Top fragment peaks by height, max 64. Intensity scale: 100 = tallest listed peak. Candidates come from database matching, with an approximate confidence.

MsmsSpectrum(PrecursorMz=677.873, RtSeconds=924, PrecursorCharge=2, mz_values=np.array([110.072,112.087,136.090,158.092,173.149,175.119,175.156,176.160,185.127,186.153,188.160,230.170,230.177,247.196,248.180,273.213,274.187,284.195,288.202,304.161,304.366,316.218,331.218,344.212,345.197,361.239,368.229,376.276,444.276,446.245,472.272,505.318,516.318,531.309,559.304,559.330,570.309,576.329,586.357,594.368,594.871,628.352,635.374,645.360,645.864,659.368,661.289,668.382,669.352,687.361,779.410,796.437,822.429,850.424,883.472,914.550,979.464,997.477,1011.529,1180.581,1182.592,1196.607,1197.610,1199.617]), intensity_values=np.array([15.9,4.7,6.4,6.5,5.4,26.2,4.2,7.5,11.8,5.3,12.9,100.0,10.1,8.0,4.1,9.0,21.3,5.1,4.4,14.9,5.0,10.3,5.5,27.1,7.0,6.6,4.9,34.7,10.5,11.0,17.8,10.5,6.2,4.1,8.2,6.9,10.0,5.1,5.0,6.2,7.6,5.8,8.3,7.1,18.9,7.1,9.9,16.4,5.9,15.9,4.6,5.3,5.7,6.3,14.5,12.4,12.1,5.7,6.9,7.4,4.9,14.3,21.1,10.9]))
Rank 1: (+229.16)-NQSQYEK(+229.16) (confidence 99%)
Modified residues: a TMT 6/10/11-plex tag on the N-terminus and a TMT 6/10/11-plex tag on K7
Matched intensity: 45%
Backbone bonds with an ion: 6 of 6
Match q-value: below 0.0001
Protein match: Kinesin-like protein KIF21A (KIF21A, Q7Z4S6)
Location: 748-754
Species: Homo sapiens
Peak identities: 230.170 -> cleaved tag, 376.276 -> y1, 344.212 -> b1, 472.272 -> b2, 668.382 -> y3, 687.361 -> b4, 883.472 -> y5, 979.464 -> b6, 444.276 -> a2, 505.318 -> y2, 316.218 -> a1, 559.304 -> b3, 659.368 -> a4, 1011.529 -> y6, 850.424 -> b5, 669.352 -> p-NH3++, 822.429 -> a5, 796.437 -> y4, 779.410 -> y4-NH3, 531.309 -> a3

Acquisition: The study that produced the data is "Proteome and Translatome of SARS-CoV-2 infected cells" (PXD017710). Sample organism: Homo sapiens. Proteins were proteolysed with trypsin. Peptides were fragmented with HCD and the spectra were recorded on Q Exactive HF.